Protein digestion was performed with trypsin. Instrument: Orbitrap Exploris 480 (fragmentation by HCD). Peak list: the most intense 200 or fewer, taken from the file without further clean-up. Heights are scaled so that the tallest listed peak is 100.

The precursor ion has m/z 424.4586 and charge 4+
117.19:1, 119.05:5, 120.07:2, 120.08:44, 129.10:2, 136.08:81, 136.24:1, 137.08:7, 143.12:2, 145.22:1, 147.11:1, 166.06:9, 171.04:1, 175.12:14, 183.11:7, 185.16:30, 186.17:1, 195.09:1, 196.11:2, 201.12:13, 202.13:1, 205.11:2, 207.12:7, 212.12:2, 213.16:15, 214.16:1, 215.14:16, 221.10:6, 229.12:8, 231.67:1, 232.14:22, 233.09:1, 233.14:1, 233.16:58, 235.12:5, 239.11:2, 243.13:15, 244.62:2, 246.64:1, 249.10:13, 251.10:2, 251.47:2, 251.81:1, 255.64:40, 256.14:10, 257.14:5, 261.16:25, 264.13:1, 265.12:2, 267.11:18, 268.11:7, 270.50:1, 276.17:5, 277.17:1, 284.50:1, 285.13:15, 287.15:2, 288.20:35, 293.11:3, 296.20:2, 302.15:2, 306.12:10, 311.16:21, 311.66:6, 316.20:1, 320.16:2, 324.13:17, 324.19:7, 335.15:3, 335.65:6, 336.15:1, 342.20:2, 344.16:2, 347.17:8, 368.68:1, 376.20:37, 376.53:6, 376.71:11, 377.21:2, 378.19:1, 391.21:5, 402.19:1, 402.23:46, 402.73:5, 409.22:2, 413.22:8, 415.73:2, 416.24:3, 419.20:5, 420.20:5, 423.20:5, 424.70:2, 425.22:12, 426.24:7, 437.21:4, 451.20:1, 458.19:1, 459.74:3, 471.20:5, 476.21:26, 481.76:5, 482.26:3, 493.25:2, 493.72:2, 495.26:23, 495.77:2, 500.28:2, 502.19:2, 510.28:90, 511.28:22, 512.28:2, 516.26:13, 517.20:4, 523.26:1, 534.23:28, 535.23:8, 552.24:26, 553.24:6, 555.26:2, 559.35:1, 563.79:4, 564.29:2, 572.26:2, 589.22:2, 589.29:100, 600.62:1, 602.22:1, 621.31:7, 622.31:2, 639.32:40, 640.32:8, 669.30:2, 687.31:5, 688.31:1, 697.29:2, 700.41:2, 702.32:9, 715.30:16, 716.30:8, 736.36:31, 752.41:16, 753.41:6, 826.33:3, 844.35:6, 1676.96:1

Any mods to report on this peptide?
Modifications to report: none.

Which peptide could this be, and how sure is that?
- EHGLDYEVIEPHTR (high)

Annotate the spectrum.
y1	175.12
y2	276.17
y3	413.22
y3(2+)	207.12
y4	510.28
y4(2+)	255.64
y5	639.32
y5(2+)	320.16
y6	752.41
y6(2+)	376.71
y6(3+)	251.47
y7(2+)	426.24
y7(3+)	284.50
b2	267.11
b3	324.13
b4	437.21
b5	552.24
b6	715.30
b7	844.35
y4-NH3	493.25
y4-H2O(2+)	246.64
y5-H2O	621.31
y5-H2O(2+)	311.16
y8-H2O(2+)	481.76
b2-H2O	249.10
b3-H2O	306.12
b4-H2O	419.20
b5-H2O	534.23
b6-H2O	697.29
b7-H2O	826.33
a2	239.11
a4	409.22
a6	687.31
internal VI-CO	185.16
internal HG	195.09
internal LD-CO	201.12
internal VI	213.16
internal IE-CO	215.14
internal LD	229.12
internal PH	235.12
internal IE	243.13
internal YE-CO	265.12
internal YE	293.11
internal EVI-H2O	324.19
internal EVI	342.20
internal HGLD	423.20
imm(Y)	136.08
imm(Y) 13C	137.08
internal VI-CO 13C	186.17
internal LD-CO 13C	202.13
internal VI 13C	214.16
y6(3+) 13C	251.81
y4(2+) 13C	256.14
b2 13C	268.11
y2 13C	277.17
y5-H2O(2+) 13C	311.66
y6(2+) 13C	377.21
y8-H2O(2+) 13C	482.26
y4 13C	511.28
y4 13C2	512.28
b5-H2O 13C	535.23
b5 13C	553.24
y5 13C	640.32
a6 13C	688.31
b6 13C	716.30
y6 13C	753.41
Apparently also in the isolation window: LFLEDGR [z=2] - y2 232.14, b2 261.16, y3 347.17, y4 476.21, y5 589.29, y6 736.36